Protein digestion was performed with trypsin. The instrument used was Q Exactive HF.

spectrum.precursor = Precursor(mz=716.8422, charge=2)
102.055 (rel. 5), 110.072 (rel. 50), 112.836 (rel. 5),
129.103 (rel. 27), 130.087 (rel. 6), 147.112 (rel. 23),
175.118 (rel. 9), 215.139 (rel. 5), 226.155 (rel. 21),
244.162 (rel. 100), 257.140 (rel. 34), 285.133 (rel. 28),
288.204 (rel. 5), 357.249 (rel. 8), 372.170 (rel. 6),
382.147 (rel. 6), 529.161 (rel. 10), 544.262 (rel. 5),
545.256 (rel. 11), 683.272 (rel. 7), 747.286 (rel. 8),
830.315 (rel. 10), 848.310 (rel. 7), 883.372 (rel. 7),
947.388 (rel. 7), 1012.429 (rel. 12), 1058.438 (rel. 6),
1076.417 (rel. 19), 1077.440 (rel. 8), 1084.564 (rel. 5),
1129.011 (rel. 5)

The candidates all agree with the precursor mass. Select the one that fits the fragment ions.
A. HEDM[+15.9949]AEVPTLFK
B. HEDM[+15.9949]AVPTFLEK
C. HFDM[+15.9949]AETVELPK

Answer: C

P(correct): 0.99
What each peak is: imm E = 102.055; imm H = 110.072; y(1)-H2O = 129.103; y(1)-NH3 = 130.087; y(1) = 147.112; y(2)-H2O = 226.155; y(2) = 244.162; a(2) = 257.140; b(2) = 285.133; y(3) = 357.249; a(3) = 372.170; b(3)-H2O = 382.147; b(6)-CH4SO = 683.272; b(6) = 747.286; b(7)-H2O = 830.315; b(7) = 848.310; b(8) = 947.388; b(9)-CH4SO = 1012.429; b(9)-H2O = 1058.438; b(9) = 1076.417